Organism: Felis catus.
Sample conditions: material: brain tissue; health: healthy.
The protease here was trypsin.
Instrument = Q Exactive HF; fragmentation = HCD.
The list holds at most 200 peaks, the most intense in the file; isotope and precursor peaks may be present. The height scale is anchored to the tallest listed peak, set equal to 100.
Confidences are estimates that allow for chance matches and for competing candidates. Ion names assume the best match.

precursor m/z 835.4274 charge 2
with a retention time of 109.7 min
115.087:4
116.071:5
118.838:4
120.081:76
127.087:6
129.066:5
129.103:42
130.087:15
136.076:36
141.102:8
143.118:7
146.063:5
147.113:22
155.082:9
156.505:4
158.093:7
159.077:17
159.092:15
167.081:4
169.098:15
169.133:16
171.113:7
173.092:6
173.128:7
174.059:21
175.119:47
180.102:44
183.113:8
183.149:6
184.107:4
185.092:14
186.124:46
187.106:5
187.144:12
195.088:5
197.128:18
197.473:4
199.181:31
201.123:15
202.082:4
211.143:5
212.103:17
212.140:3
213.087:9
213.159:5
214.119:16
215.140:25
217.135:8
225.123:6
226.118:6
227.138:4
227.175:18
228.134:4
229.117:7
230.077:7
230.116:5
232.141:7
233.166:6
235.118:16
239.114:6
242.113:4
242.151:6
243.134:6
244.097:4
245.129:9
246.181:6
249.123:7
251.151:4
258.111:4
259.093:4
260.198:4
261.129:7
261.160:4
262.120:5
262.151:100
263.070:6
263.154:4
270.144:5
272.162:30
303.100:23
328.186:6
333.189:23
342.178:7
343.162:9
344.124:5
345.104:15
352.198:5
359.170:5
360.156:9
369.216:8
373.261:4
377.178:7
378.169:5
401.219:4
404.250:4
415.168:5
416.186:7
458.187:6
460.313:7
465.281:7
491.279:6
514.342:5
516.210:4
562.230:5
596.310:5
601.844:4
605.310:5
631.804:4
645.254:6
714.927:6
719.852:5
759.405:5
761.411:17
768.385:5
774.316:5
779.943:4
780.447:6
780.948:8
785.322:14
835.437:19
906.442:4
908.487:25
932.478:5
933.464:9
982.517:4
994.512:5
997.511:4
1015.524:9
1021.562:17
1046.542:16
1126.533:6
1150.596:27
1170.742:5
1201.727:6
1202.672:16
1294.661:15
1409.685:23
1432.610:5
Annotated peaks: 120.081 -> immonium F, 158.093 -> y1-17, 175.119 -> y1, 197.128 -> b2-64, 261.129 -> b2, 333.189 -> y3, 415.168 -> b4-18, 761.411 -> y7, 908.487 -> y8, 1021.562 -> y9, 1150.596 -> y10, 1294.661 -> y12, 1409.685 -> y13
Leading candidate: LM[Oxidation]DGSEIFSLLDSAR
Confidence in the match: 90%
Mods: oxidation on M2
Precursor mass error: +22.4 ppm
Bonds covered: 8 of 14
Organism: Felis catus
Precursor neutral mass: 1668.840 Da